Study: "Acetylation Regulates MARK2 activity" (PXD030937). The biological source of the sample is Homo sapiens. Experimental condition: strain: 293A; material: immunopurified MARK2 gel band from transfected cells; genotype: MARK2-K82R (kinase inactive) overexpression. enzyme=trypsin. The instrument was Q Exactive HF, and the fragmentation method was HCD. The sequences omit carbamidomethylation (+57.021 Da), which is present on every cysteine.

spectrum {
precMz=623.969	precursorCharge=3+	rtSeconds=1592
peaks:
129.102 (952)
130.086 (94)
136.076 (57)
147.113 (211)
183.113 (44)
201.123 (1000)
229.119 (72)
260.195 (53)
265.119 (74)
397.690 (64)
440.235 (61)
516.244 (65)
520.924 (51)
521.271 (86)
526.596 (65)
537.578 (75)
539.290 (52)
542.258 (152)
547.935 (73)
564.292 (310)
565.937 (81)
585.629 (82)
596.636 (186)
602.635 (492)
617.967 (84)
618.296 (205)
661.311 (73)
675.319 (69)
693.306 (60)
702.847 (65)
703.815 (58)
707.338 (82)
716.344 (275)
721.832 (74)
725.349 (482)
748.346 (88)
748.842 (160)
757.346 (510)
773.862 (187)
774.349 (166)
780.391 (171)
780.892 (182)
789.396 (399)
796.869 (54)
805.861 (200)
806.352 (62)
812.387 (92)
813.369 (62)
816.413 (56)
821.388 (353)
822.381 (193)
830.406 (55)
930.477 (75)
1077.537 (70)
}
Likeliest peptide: DLKAENLLLDADM(ox)NIK, carrying a calcium ion in place of two protons (+37.947 Da) at an undetermined site, high
Neutral mass: 1868.885 Da
Matched peaks: 147.113 [y1] | 260.195 [y2] | 521.271 [y4] | 707.338 [y6] | 721.832 [y12 2+] | 757.346 [y13 2+] | 821.388 [y14 2+] | 547.935 [y14 3+] | 585.629 [y15 3+] | 229.119 [b2] | 822.381 [b7] | 675.319 [b12 2+] | 748.842 [b13 2+] | 805.861 [b14 2+] | 129.102 [y1-H2O] | 130.086 [y1-NH3] | 725.349 [y13-CH4SO 2+] | 748.346 [y13-H2O 2+] | 789.396 [y14-CH4SO 2+] | 812.387 [y14-H2O 2+] | 201.123 [a2] | 602.635 [prec-CH4SO 3+] | 617.967 [prec-H2O 3+] | 618.296 [prec-NH3 3+]